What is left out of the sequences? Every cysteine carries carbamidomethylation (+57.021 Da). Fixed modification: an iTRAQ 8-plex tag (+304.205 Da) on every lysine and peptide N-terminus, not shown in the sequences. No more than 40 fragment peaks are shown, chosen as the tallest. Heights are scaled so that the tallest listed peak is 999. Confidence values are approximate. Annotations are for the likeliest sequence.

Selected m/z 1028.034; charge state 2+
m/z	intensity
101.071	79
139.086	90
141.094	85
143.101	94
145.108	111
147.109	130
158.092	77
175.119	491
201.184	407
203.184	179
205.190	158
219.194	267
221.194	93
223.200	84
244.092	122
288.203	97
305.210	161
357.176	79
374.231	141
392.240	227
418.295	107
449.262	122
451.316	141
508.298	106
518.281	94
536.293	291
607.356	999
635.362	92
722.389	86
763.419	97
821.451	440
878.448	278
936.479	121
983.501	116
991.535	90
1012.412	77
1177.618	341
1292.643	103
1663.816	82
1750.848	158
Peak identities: [(101.071, "immonium Q"), (158.092, "y1-17"), (175.119, "y1"), (244.092, "int QD"), (288.203, "y2"), (305.210, "cleaved tag"), (357.176, "int QDL"), (392.240, "b1"), (449.262, "b2"), (508.298, "a3"), (518.281, "b3-18"), (536.293, "b3"), (635.362, "b4"), (763.419, "b5"), (821.451, "y7"), (878.448, "b6"), (936.479, "y8"), (991.535, "b7"), (1177.618, "y10"), (1292.643, "y11"), (1663.816, "y15"), (1750.848, "b14-17")]
What it could be:
#1 SGSVQDLQDADFVTLR [0.99]
Mods: only the fixed ones
Molecular formula: C81[13C]7H143N24[15N]O31
Share of listed intensity explained: 53%
Cleavages seen: 11 of 15
From protein: HD domain-containing protein (PHATRDRAFT_49238, B7G9Y1)
Protein positions: 135-150
Taxon: Phaeodactylum tricornutum

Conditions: In terms of species, the sample is from Phaeodactylum tricornutum. The diatom Phaeodactylum tricornutum was grown under varying iron levels over a diel cycle, or under short-term nitrogen changes with different nitrogen sources. The proteome and phosphoproteome were profiled with iTRAQ labelling to find phosphorylation changes tied to nutrient status. Sample details: material: cells. The digestion used trypsin. The spectra were recorded on LTQ Orbitrap Velos.